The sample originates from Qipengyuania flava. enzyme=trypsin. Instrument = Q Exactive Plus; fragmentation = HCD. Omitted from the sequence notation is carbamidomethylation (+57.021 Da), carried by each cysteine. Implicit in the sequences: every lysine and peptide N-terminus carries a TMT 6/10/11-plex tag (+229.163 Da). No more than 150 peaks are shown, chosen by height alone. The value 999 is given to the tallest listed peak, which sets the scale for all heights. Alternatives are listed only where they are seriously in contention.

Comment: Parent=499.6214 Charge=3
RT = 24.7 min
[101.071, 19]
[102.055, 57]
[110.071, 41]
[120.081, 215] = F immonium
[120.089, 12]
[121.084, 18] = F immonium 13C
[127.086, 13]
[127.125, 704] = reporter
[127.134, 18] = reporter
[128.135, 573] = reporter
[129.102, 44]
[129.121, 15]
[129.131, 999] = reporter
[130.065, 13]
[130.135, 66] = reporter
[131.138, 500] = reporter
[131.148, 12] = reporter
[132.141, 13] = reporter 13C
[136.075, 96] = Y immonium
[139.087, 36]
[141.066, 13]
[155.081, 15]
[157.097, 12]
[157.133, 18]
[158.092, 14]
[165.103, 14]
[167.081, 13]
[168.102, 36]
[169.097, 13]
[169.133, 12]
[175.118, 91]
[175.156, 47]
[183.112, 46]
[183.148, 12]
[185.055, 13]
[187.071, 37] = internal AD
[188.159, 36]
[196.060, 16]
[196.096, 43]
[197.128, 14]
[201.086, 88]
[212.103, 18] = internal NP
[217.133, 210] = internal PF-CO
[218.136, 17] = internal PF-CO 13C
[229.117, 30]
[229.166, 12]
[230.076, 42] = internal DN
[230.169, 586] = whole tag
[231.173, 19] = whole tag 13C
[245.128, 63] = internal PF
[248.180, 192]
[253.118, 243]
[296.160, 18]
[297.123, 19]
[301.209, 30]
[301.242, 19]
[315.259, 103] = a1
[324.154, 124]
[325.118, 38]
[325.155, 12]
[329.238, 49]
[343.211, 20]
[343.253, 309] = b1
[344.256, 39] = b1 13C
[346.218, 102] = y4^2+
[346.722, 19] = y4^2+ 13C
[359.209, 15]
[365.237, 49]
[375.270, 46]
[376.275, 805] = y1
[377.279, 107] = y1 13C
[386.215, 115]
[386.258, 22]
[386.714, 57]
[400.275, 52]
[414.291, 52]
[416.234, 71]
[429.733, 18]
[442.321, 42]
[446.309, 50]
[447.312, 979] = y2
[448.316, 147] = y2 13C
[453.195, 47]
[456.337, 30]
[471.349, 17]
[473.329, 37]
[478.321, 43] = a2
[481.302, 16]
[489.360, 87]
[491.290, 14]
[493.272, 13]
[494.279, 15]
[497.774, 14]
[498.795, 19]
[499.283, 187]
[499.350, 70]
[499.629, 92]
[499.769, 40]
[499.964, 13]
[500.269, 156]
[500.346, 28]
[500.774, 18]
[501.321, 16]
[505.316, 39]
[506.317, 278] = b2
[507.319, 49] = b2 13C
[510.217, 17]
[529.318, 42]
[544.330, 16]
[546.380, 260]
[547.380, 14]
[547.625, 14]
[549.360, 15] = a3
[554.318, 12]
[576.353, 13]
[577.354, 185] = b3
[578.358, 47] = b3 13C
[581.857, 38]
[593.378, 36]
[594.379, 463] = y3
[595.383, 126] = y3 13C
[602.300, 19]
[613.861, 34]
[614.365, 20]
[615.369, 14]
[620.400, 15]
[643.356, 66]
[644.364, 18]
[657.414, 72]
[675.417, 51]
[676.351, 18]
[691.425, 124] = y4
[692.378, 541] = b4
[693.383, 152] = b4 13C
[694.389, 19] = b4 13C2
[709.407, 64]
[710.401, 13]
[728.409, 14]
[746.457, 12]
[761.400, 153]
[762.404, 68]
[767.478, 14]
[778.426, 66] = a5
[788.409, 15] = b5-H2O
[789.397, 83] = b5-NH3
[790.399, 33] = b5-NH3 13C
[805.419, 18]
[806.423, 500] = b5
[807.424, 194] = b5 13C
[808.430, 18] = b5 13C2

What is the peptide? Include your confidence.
{"LYADNPFAK": 0.99}